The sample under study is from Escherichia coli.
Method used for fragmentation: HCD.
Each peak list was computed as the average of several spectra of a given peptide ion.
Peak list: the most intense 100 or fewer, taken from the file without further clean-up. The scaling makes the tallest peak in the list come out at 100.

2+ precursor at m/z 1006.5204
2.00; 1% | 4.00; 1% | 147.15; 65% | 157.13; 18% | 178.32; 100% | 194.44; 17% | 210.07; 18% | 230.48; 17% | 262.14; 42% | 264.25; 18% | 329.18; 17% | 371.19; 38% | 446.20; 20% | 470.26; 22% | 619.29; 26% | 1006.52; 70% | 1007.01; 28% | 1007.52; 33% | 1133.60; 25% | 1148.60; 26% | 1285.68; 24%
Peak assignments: [(262.14, "y2 +DK"), (619.29, "y5 +DEI"), (1285.68, "y11"), (371.19, "b4"), (470.26, "b5 +V"), (1133.60, "b11"), (157.13, "a2"), (1006.52, "parent 2+"), (1007.01, "parent 2+ isotope"), (1007.52, "parent 2+ 2nd isotope")]
Match: AIDAVEQHGIVFIDEIDK, 90%
Mods: none | Calculated mass: 2011.0262 Da | Backbone bonds with an ion: 6 of 17 | Source protein: ATP-dependent protease ATPase subunit HslU (hslU, P0A6H5) | Location: 243-260 | Organism: Escherichia coli | Order taken from the database: A1-A4, E6-Q7, H8-V11, F12-I13, D14-I16, D17-K18